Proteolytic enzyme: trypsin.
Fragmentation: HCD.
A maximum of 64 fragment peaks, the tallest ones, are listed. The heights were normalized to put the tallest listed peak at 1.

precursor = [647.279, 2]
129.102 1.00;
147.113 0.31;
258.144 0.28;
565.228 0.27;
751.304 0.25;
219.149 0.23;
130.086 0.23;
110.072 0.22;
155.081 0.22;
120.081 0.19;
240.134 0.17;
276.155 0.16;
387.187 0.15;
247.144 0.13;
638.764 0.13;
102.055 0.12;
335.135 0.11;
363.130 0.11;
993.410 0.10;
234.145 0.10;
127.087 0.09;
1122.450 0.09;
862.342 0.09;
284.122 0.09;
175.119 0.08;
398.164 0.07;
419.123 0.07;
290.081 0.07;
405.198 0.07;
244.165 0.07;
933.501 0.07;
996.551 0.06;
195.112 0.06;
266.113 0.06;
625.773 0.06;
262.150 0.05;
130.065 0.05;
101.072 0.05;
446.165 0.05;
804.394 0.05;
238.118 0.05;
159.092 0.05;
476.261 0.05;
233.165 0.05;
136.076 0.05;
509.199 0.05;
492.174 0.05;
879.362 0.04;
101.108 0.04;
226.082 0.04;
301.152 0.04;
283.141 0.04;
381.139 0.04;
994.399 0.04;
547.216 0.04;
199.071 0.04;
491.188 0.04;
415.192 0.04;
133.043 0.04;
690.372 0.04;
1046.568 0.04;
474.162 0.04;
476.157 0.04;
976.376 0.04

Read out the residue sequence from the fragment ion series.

Charge 2+ and m/z 647.279 put the neutral mass of the precursor at 1292.543 Da.

With water plus a proton (19.018) as the starting point, the y ladder from the C-terminus reads:
y1 147.113: +128.095 = K
y2 276.155: +129.042 = E
y3 405.198: +129.043 = E
y4 565.228: +160.030 = C(+57.02)
y5 751.304: +186.076 = W
y6 879.362: +128.058 = Q
y7 993.410: +114.048 = N
y8 1122.450: +129.040 = E
Remaining mass between the last y ion and MH+: 171.10 = K with the terminal +43.01

b fragments, read from the N-terminus, starting with one proton (1.007):
b(n) 301.152: +300.145 = an open gap
b(n) 415.192: +114.040 = N

This spectrum was matched to [Carbamyl]-KENQWC[Carbamidomethyl]EEK, which has a computed mass of 1292.546 Da.

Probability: 99%
Explained peaks: 101.072 Q immonium, 101.108 K immonium, 102.055 E immonium, 129.102 y1-H2O+, 130.086 y1-NH3+, 133.043 C(cam) immonium, 147.113 y1+, 159.092 W immonium, 258.144 y2-H2O+, 276.155 y2+, 283.141 b2-H2O+, 284.122 b2-NH3+, 301.152 b2+, 387.187 y3-H2O+, 398.164 b3-NH3+, 405.198 y3+, 415.192 b3+, 419.123 C[Carbamidomethyl]EE internal, 476.157 WC[Carbamidomethyl]E internal, 547.216 y4-H2O+, 565.228 y4+, 638.764 precursor-NH3++, 751.304 y5+, 862.342 y6-NH3+, 879.362 y6+, 976.376 y7-NH3+, 993.410 y7+, 1122.450 y8+